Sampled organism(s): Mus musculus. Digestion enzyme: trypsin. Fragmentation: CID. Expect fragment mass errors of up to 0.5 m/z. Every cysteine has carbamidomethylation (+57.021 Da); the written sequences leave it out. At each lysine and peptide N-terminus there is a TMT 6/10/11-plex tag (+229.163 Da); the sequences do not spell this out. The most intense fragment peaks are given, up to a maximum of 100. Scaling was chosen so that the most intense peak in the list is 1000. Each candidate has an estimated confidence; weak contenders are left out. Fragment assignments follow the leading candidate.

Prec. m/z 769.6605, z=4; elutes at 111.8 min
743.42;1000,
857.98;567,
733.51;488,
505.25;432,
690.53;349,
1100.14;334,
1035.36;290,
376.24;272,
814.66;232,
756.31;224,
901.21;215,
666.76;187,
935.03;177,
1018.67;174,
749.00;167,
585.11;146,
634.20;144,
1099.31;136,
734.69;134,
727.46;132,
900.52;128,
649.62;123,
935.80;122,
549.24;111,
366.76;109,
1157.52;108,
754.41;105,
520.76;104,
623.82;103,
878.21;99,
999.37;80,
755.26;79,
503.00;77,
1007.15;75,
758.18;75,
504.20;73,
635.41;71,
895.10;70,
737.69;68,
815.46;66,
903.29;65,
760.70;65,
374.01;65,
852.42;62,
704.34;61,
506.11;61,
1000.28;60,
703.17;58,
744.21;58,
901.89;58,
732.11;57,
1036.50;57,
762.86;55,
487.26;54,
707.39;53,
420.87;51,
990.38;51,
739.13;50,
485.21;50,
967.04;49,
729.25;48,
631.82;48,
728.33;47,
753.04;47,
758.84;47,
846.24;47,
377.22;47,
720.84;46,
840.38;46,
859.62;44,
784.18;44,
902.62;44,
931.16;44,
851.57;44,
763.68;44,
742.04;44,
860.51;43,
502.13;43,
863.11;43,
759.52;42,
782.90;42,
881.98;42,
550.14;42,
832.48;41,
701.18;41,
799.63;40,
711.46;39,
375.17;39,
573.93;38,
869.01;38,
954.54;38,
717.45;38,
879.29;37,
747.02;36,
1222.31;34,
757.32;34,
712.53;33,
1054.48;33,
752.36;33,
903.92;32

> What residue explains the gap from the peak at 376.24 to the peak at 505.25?
A residue mass of 129.04, that of glutamate (E), matches the observed gap of 129.01.

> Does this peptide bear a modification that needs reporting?
Modifications to report: none.

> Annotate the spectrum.
376.24: y1 +K
505.25: y2 +E
634.20: y3 +E
878.21: y5 +DE
1018.67: y14²⁺
727.46: b5
520.76: b8²⁺ +IEA
649.62: b11²⁺ +GAE
756.31: b13²⁺ +DV
935.03: b14²⁺ +K
1035.36: b16²⁺ +EA
1157.52: b18²⁺ +ED
377.22: y1 13C
506.11: y2 13C
728.33: b5 13C
879.29: y5 13C

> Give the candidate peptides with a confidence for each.
ALELAIEAGAEDVKEAEDEEEK [99%]